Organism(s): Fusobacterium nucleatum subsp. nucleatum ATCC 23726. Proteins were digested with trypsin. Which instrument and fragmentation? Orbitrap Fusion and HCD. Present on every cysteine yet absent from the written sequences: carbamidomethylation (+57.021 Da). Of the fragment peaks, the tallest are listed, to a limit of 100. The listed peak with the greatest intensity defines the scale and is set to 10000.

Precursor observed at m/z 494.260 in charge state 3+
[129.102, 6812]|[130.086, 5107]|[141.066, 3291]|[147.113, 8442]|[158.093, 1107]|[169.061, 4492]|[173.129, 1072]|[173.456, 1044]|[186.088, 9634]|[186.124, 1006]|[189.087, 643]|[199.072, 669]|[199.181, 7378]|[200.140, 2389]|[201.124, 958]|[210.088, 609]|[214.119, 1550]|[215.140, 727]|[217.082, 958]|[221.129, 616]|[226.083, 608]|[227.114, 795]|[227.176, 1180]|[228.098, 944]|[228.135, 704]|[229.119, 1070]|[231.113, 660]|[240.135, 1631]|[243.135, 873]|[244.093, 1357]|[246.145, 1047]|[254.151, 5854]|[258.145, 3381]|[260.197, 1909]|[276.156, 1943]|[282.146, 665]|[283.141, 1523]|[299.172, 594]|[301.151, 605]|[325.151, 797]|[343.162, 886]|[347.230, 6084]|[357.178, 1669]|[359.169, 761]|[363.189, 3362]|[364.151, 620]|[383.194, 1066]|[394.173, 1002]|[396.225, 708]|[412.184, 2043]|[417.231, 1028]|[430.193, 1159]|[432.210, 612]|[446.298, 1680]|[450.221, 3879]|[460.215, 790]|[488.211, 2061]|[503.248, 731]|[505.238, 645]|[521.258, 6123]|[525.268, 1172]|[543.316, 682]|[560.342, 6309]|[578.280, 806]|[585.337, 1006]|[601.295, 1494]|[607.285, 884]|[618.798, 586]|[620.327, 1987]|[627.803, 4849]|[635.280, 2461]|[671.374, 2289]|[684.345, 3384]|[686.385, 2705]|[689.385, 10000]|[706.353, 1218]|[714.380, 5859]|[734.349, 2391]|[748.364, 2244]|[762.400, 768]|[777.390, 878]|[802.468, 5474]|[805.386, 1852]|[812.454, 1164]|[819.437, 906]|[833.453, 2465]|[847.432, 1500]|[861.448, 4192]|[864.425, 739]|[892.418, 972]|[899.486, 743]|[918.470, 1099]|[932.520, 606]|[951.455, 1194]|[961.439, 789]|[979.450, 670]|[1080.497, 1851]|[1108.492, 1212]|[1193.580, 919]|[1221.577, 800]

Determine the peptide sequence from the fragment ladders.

Neutral precursor mass: 1479.758 Da, from m/z 494.260 at charge 3+.

The y-ion series, read from the C-terminus, with a start of 19.018 (water plus a proton):
y1 147.113: +128.095 = K
y2 276.156: +129.043 = E
y3 363.189: +87.033 = S
y4 450.221: +87.032 = S
y5 521.258: +71.037 = A
y6 620.327: +99.069 = V
Spacing between the final y ion and MH+: 860.44 = an unread stretch

b ions in order from the N-terminus, measured from a proton (1.007):
b2 227.176: +226.169 = maybe L/I + L/I
b(n) 585.337: +358.161 = an unread stretch
b(n) 714.380: +129.043 = E
b(n) 861.448: +147.068 = F

Putting the steps together: <226.169><358.161>EFVASSEK. This is not a full sequence.

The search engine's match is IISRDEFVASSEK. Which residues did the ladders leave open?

The gap of 226.169 is II, calculated 226.168.
The gap of 358.161 is SRD, calculated 358.160.
Whole peptide: calculated 1479.757 Da, measured 1479.758.

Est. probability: 99%
Fragment ions:
- 129.102: y1-H2O
- 130.086: y1-NH3
- 147.113: y1
- 199.181: a2
- 227.176: b2
- 258.145: y2-H2O
- 276.156: y2
- 359.169: int SRD
- 363.189: y3
- 432.210: y4-H2O
- 450.221: y4
- 488.211: int SRDE
- 503.248: y5-H2O
- 521.258: y5
- 585.337: b5
- 618.798: y11-H2O^2
- 620.327: y6
- 627.803: y11^2
- 684.345: y12^2
- 686.385: a6
- 714.380: b6
- 833.453: a7
- 861.448: b7
Likely also present: ANIENVSIK, 2+, precursor 494.28. Ions: b2 186.088, y2 260.197, b3 299.172, y3 347.230, y4 446.298, y5 560.342, y6 689.385, y7 802.468